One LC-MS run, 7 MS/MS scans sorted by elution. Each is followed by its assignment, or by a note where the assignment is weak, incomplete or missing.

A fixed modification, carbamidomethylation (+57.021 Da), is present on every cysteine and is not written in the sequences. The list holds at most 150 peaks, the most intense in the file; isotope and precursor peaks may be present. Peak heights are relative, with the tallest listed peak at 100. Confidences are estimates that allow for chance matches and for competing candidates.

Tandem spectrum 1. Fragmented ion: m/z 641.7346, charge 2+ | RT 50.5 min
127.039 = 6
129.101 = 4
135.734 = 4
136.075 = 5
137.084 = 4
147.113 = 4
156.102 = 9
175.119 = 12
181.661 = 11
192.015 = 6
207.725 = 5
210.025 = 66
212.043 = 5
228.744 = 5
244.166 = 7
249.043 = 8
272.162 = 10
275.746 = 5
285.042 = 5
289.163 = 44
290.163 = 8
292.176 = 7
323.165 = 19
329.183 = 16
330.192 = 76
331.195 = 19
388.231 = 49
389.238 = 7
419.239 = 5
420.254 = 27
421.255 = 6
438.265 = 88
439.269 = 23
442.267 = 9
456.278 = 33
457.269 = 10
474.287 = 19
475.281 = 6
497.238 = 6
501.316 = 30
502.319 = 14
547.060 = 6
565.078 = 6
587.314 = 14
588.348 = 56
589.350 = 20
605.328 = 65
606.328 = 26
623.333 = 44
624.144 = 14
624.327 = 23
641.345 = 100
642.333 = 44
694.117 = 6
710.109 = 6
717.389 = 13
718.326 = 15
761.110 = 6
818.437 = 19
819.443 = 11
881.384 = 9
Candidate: none found
Precursor neutral mass: 1281.455 Da

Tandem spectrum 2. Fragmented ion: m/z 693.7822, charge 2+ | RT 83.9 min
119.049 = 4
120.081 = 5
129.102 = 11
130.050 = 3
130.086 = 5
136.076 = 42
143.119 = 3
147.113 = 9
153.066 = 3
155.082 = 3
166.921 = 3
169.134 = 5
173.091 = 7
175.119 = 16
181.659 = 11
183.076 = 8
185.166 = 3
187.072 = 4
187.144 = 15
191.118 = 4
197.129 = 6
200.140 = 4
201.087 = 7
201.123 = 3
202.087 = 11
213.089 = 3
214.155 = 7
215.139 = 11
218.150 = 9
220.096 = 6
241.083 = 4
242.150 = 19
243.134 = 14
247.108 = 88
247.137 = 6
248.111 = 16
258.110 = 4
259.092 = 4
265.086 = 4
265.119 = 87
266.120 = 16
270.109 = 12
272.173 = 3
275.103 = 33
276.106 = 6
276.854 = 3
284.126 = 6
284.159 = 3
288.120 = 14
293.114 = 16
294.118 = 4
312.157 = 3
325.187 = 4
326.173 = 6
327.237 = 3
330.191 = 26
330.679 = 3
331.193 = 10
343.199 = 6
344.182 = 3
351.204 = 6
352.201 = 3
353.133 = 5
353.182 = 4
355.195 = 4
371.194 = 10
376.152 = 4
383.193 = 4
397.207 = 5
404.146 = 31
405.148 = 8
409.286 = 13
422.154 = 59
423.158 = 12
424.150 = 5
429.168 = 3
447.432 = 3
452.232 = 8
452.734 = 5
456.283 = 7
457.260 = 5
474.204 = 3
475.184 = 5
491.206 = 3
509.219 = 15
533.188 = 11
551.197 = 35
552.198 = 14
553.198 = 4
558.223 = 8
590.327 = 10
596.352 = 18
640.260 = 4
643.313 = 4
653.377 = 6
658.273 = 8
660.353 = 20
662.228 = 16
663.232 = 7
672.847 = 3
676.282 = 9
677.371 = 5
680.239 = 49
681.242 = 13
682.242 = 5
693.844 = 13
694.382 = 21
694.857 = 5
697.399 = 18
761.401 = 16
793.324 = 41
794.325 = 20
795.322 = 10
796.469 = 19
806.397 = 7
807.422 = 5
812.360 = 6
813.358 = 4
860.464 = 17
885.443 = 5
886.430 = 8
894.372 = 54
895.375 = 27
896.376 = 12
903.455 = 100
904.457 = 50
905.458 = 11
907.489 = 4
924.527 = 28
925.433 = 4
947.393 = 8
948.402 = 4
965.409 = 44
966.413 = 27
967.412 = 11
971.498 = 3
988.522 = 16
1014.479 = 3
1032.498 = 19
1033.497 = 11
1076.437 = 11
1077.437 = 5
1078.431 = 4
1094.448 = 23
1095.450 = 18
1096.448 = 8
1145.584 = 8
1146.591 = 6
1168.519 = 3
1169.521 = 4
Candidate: unidentified
Precursor neutral mass: 1385.550 Da
Several fragments fit a peptide of similar m/z: AGILEPSETSQVR (2+, m/z 693.87): y1 at 175.119; b3 at 242.150; y5 at 590.327; y7 at 806.397; y8 at 903.455; y9 at 1032.498; y10 at 1145.584

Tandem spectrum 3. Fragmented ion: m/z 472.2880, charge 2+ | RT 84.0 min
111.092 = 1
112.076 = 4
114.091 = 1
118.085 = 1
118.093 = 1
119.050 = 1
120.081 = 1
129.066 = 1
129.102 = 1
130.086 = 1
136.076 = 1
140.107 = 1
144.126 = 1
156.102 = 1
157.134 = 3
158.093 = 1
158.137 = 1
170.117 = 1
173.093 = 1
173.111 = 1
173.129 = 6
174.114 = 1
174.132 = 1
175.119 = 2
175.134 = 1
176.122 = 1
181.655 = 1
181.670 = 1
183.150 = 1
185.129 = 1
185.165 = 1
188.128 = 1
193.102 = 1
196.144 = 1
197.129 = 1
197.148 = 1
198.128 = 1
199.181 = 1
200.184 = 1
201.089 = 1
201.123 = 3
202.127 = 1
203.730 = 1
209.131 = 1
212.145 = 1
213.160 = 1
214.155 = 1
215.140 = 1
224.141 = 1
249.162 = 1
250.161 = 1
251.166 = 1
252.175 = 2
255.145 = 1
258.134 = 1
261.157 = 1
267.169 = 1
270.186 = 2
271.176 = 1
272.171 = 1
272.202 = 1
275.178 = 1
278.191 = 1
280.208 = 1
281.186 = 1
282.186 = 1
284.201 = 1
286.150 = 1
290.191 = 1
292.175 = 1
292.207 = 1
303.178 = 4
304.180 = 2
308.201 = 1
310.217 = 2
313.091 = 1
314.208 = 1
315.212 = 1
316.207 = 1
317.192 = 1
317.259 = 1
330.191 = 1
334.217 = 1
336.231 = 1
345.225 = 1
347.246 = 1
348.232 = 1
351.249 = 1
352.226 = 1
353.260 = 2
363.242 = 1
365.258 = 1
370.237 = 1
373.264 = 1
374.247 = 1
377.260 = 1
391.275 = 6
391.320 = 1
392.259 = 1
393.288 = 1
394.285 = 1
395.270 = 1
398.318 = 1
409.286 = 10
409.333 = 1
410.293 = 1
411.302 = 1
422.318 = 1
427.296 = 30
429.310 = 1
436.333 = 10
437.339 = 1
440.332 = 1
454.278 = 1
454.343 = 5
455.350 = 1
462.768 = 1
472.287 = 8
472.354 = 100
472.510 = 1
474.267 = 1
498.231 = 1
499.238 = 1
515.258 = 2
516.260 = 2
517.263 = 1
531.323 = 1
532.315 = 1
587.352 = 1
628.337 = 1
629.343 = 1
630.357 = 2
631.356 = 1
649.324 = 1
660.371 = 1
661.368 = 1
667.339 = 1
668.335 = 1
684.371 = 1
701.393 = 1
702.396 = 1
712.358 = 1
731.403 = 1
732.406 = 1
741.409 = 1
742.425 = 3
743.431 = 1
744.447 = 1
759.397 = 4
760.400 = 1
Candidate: LVAERLSR (uncertain)
Precursor neutral mass: 942.561 Da
Assignments: y1 at 175.119; y5 at 660.371; y6 at 731.403; b2 at 213.160; b3 at 284.201; y1-17 at 158.093; a2 at 185.165; prec^2 at 472.287; y1 isotope at 176.122; y5 isotope at 661.368; y6 isotope at 732.406
Another precursor seems to contribute: AIEGVEGLR (2+, m/z 472.26): b2 at 185.129; y3 at 345.225; y4 at 474.267; y6 at 630.357; y7 at 759.397

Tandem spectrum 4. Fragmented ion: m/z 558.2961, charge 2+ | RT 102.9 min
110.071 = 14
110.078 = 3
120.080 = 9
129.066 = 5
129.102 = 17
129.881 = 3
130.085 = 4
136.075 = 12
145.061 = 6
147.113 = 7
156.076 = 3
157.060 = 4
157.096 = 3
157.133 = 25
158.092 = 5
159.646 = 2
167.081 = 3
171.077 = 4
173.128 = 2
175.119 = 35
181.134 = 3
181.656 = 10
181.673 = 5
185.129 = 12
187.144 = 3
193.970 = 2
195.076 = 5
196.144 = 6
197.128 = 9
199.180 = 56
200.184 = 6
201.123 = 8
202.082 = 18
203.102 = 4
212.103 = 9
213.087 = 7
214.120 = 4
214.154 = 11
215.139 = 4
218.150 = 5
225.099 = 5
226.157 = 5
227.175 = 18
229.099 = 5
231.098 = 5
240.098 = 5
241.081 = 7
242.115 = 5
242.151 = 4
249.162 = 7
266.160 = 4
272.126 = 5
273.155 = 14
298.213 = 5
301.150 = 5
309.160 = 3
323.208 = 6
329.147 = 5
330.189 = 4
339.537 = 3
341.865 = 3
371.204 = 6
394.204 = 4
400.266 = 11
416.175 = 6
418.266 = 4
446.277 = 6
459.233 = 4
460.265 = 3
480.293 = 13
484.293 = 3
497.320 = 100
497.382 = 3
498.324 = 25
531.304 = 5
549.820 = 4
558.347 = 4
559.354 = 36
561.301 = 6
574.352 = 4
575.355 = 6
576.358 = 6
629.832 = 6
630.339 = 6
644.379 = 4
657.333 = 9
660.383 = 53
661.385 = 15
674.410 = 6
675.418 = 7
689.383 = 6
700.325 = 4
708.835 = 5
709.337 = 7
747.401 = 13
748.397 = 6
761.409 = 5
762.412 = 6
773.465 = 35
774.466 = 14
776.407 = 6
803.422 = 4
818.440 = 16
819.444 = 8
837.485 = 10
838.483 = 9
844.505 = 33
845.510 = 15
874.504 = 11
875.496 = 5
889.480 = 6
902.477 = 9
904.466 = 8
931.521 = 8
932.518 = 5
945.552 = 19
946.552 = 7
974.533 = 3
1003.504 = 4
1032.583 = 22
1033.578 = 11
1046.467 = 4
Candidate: unassigned
Precursor neutral mass: 1114.578 Da
Several fragments fit a peptide of similar m/z: ILSGGVDSTALYPPKR (3+, m/z 558.65): y1 at 175.119; b2 at 227.175; y3 at 400.266; y4 at 497.320; y5 at 660.383; y6 at 773.465; y7 at 844.505; y8 at 945.552; y9 at 1032.583

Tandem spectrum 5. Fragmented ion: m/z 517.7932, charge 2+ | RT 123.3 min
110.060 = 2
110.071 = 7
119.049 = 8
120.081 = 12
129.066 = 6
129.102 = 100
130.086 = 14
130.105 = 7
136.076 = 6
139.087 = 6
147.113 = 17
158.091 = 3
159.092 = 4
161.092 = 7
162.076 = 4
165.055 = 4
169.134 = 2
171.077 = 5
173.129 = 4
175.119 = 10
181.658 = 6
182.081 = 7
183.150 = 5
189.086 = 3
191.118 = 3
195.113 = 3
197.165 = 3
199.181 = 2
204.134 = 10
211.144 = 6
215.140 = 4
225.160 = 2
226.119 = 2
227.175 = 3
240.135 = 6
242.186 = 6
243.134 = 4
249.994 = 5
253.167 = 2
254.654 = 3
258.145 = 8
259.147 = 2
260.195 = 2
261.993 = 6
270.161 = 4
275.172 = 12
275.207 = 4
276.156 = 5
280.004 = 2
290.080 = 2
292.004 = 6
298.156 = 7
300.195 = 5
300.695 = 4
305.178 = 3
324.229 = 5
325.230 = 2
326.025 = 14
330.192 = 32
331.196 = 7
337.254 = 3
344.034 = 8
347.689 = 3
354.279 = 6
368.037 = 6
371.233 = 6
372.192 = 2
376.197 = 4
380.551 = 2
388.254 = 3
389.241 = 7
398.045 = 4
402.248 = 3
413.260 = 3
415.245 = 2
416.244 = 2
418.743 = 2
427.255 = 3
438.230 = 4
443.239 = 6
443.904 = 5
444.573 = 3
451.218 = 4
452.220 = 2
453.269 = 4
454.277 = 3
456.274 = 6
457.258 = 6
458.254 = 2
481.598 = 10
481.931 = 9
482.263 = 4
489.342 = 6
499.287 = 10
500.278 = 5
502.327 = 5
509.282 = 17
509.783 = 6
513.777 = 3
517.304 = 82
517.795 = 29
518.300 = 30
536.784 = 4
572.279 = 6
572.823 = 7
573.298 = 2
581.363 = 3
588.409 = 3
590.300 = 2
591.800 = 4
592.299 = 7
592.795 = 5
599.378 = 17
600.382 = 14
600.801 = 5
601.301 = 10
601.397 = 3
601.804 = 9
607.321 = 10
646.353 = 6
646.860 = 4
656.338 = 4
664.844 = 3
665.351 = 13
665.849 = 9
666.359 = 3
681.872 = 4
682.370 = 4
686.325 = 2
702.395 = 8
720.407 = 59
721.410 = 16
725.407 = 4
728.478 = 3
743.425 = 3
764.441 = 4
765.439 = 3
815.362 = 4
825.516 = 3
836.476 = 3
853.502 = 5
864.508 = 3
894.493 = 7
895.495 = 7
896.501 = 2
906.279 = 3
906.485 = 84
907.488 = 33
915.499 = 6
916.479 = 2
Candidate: no peptide assigned
Precursor neutral mass: 1033.572 Da
Several fragments fit a peptide of similar m/z: RTNAENEFVTIKK (3+, m/z 517.28): y1 at 147.113; y2 at 275.207; b4 at 443.239; y4 at 489.342; b5 at 572.279; y5 at 588.409; b6 at 686.325; b7 at 815.362

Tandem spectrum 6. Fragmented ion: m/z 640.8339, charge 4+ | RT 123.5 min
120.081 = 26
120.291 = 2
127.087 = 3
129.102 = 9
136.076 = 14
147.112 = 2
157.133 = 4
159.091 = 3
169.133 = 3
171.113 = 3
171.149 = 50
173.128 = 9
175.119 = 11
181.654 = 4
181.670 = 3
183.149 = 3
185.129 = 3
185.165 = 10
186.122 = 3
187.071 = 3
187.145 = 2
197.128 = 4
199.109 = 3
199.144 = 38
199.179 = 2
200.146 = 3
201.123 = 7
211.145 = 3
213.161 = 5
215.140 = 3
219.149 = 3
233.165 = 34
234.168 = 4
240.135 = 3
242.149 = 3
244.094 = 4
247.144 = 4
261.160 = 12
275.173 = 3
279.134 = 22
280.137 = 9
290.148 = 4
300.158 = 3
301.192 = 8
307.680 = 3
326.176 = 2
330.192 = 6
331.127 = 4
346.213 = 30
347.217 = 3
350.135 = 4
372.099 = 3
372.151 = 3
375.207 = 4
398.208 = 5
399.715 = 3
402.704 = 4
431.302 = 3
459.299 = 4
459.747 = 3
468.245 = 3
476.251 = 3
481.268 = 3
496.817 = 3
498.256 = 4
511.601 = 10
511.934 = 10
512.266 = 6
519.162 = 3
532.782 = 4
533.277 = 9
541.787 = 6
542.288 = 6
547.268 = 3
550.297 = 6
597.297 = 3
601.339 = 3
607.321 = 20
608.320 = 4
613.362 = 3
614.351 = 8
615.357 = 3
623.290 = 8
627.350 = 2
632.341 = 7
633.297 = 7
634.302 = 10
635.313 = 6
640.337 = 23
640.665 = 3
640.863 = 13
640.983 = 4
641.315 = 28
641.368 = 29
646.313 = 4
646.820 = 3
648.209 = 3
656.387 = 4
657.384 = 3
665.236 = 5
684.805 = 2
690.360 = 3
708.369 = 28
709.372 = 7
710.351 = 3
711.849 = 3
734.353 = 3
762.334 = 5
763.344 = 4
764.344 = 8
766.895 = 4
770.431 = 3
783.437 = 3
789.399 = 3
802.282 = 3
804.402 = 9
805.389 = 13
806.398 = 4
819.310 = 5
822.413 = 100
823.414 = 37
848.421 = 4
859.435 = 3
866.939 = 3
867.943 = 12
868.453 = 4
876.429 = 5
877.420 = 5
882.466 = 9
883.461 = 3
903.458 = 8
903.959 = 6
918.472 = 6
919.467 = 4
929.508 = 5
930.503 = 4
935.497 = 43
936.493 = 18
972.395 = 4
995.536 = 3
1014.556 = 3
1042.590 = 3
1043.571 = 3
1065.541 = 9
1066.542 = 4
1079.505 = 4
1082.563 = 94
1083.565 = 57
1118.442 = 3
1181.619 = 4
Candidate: no peptide assigned
Precursor neutral mass: 2559.306 Da
Several fragments fit a peptide of similar m/z: VVFINTGFLDR (2+, m/z 640.85): y1 at 175.119; b2 at 199.144; y2 at 290.148; b3 at 346.213; b4 at 459.299; y4 at 550.297; y5 at 607.321; y6 at 708.369; y7 at 822.413; y8 at 935.497; y9 at 1082.563

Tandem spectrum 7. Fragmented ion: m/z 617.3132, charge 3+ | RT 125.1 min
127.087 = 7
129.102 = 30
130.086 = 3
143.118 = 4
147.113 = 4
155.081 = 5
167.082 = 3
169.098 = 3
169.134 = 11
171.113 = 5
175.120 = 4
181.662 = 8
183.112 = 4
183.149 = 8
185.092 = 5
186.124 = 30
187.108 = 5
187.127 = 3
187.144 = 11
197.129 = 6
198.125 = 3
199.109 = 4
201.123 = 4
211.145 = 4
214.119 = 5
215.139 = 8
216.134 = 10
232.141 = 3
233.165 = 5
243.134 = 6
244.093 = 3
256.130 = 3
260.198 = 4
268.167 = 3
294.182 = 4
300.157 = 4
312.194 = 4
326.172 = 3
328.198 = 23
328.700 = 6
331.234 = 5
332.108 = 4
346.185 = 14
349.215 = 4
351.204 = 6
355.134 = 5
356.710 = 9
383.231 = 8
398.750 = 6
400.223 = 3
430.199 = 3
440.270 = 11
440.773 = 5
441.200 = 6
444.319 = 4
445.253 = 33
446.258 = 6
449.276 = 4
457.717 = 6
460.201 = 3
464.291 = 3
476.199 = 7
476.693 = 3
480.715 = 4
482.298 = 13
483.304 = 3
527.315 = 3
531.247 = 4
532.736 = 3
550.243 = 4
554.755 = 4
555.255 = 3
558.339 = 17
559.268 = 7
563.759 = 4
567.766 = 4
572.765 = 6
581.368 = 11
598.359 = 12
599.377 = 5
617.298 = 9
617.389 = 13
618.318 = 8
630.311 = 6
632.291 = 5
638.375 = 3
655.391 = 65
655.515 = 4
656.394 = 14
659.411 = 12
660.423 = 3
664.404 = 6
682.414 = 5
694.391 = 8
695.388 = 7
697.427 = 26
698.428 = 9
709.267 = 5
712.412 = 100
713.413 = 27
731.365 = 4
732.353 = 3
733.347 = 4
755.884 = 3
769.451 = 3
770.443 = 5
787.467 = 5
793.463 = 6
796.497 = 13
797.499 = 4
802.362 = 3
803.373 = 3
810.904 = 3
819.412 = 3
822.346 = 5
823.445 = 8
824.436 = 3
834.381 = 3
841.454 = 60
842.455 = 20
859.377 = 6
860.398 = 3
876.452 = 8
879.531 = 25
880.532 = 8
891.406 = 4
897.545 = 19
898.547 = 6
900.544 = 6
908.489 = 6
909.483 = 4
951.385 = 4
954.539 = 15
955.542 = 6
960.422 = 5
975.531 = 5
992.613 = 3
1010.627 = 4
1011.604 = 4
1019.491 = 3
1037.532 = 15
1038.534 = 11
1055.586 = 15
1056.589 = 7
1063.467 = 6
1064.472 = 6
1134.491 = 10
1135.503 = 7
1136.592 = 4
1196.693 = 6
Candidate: unidentified
Precursor neutral mass: 1848.918 Da
Several fragments fit a peptide of similar m/z: SKPTIAVVTLEGPIVNGR (3+, m/z 617.70): y1 at 175.120; b2 at 216.134; y2 at 232.141; y3 at 346.185; y4 at 445.253; b5 at 527.315; y5 at 558.339; b6 at 598.359; y6 at 655.391; b7 at 697.427; y7 at 712.412; b8 at 796.497; y8 at 841.454; b9 at 897.545; y9 at 954.539; b10 at 1010.627; y10 at 1055.586; b12 at 1196.693

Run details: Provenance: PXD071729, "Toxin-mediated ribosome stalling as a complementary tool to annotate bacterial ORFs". Sample: Mycobacterium tuberculosis H37Rv. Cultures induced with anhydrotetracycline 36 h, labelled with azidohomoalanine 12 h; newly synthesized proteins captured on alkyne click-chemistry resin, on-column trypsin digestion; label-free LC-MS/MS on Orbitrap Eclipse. For digestion, trypsin was used. Acquired on Orbitrap Eclipse.